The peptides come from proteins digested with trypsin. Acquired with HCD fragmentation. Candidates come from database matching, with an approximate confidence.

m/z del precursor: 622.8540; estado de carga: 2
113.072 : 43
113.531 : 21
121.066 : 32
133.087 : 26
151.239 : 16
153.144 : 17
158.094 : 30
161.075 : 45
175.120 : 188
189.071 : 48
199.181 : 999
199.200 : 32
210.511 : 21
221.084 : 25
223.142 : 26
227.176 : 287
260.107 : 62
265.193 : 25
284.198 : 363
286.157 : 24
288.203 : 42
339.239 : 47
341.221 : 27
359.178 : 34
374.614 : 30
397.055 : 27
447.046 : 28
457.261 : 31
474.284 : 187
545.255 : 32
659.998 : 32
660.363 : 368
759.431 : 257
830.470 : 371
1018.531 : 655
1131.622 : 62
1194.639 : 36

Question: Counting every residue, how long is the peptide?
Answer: Number of residues: 10.

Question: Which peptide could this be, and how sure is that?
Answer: LLGMAVWWLR, probability 99%

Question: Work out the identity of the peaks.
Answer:
- 158.094: y1-17
- 161.075: int. GM-28
- 175.120: y1
- 189.071: int. GM
- 199.181: a2
- 227.176: b2
- 260.107: int. GMA
- 284.198: b3
- 286.157: int. VW
- 288.203: y2
- 359.178: int. GMAV
- 457.261: y3-17
- 474.284: y3
- 660.363: y4
- 759.431: y5
- 830.470: y6
- 1018.531: y8
- 1131.622: y9

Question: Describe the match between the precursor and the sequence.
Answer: By calculation the m/z is 622.8523, which means an error of +2.8 ppm.

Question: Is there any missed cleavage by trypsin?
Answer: No missed sites.